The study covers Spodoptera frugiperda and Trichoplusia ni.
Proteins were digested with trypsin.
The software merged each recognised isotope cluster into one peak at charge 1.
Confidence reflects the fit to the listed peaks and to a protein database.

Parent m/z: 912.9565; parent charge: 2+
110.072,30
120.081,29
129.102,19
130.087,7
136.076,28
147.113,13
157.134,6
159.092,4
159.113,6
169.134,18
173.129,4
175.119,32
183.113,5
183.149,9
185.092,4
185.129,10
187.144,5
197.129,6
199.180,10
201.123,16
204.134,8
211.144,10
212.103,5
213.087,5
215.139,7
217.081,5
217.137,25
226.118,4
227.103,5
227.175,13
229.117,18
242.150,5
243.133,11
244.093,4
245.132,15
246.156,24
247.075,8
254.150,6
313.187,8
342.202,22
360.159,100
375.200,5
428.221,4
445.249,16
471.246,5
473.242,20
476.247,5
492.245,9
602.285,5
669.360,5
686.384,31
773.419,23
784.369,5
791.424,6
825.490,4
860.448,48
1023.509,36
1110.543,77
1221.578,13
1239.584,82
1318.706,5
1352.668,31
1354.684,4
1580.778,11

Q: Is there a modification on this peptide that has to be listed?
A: Modifications to report: none.

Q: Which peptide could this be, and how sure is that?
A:
1. IMDLLESYSSPLTEAR | very high

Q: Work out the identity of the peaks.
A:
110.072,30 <?>
120.081,29 <?>
129.102,19 <?>
130.087,7 <?>
136.076,28 <immonium Y>
147.113,13 <?>
157.134,6 <?>
159.092,4 <?>
159.113,6 <?>
169.134,18 <?>
173.129,4 <?>
175.119,32 <y1>
183.113,5 <?>
183.149,9 <int(PL-CO)>
185.092,4 <int(SP)>
185.129,10 <?>
187.144,5 <int(LT-CO)>
197.129,6 <int(LT-H2O)>
199.180,10 <int(LL-CO)>
201.123,16 <int(DL-CO)>
204.134,8 <?>
211.144,10 <int(PL)>
212.103,5 <?>
213.087,5 <?>
215.139,7 <int(LT)>
217.081,5 <int(ES)>
217.137,25 <a2>
226.118,4 <?>
227.103,5 <?>
227.175,13 <int(LL)>
229.117,18 <int(DL)>
242.150,5 <?>
243.133,11 <int(LE)>
244.093,4 <?>
245.132,15 <b2>
246.156,24 <y2>
247.075,8 <int(MD)>
254.150,6 <?>
313.187,8 <?>
342.202,22 <int(DLL)>
360.159,100 <b3>
375.200,5 <y3>
428.221,4 <?>
445.249,16 <a4>
471.246,5 <int(DLLE)>
473.242,20 <b4>
476.247,5 <y4>
492.245,9 <?>
602.285,5 <?>
669.360,5 <y6-NH3>
686.384,31 <y6>
773.419,23 <y7>
784.369,5 <?>
791.424,6 <?>
825.490,4 <?>
860.448,48 <y8>
1023.509,36 <y9>
1110.543,77 <y10>
1221.578,13 <y11-H2O>
1239.584,82 <y11>
1318.706,5 <?>
1352.668,31 <y12>
1354.684,4 <?>
1580.778,11 <y14>

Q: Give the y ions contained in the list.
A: y1, y2, y3, y4, y6, y7, y8, y9, y10, y11, y12 and y14.

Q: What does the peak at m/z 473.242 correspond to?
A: That peak, m/z 473.242, is b4: the first 4 residues (IMDL), charge 1+.

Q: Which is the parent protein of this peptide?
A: Nuclear pore complex protein Nup153 (SFRICE_001877, A0A2H1V5M3, Spodoptera frugiperda), residues 256 to 271; number of other genes with the same peptide: 1.